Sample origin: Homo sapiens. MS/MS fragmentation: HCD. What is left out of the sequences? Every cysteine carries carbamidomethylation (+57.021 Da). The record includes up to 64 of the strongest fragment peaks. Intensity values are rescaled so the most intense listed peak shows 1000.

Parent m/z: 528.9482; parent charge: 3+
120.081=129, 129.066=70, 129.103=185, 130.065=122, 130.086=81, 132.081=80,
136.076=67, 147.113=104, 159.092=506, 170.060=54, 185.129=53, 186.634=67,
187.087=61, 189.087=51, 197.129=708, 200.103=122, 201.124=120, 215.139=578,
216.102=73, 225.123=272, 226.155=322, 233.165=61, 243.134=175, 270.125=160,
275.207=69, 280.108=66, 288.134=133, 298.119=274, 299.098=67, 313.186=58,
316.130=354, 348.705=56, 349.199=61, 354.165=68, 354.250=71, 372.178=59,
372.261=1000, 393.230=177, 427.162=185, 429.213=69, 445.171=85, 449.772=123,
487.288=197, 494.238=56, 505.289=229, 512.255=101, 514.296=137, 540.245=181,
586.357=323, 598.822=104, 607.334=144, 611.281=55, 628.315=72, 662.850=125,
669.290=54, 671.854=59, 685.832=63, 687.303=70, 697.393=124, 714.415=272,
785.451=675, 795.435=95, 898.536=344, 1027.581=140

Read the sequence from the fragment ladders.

Charge 3+ and m/z 528.9482 put the neutral mass of the precursor at 1583.823 Da.

The y ions, taken from the C-terminus, build up from water plus a proton (19.018):
y1 147.113: +128.095 = K
y2 275.207: +128.094 = K
y3 372.261: +97.054 = P
y4 487.288: +115.027 = D
y5 586.357: +99.069 = V
y6 714.415: +128.058 = Q
y7 785.451: +71.036 = A
y8 898.536: +113.085 = L/I
y9 1027.581: +129.045 = E
From the last y ion to the intact peptide (MH+): 557.25 = an unassigned stretch

The b series is read from the N-terminus and starts from a proton (1.007):
b2 243.134: +242.127 = tentatively E + L/I, or K + N, order unknown
b3 372.178: +129.044 = E
b5 687.303: +315.125 = tentatively E + W, order unknown

The complement of y 1027.581 lies 186.08 from b 372.178: W

So far the sequence reads [242.127 Da]EWELAQVDPKK, with masses in place of the unread parts. L stands for leucine or isoleucine, which have the same mass.

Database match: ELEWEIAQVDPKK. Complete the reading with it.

242.127 Da is EL, whose residues add up to 242.127.
Whole peptide: calculated 1583.820 Da, measured 1583.823.

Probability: 0.99
Assignments: 129.103 = y1-H2O | 130.086 = y1-NH3 | 147.113 = y1 | 159.092 = immonium W | 185.129 = int(IA) | 186.634 = y3++ | 200.103 = int(AQ) | 215.139 = a2 | 225.123 = b2-H2O | 226.155 = int(PK) | 243.134 = b2 | 275.207 = y2 | 288.134 = int(EW-CO) | 298.119 = int(EW-H2O) | 313.186 = int(IAQ) | 316.130 = int(EW) | 348.705 = y6-H2O++ | 349.199 = y6-NH3++ | 354.165 = b3-H2O | 354.250 = y3-H2O | 372.178 = b3 | 372.261 = y3 | 393.230 = y7++ | 427.162 = int(EWE-H2O) | 429.213 = int(LEW) | 445.171 = int(EWE) | 449.772 = y8++ | 487.288 = y4 | 505.289 = y9-H2O++ | 514.296 = y9++ | 540.245 = b4-H2O | 586.357 = y5 | 598.822 = y10-NH3++ | 607.334 = y10++ | 662.850 = y11-H2O++ | 669.290 = b5-H2O | 671.854 = y11++ | 687.303 = b5 | 697.393 = y6-NH3 | 714.415 = y6 | 785.451 = y7 | 898.536 = y8 | 1027.581 = y9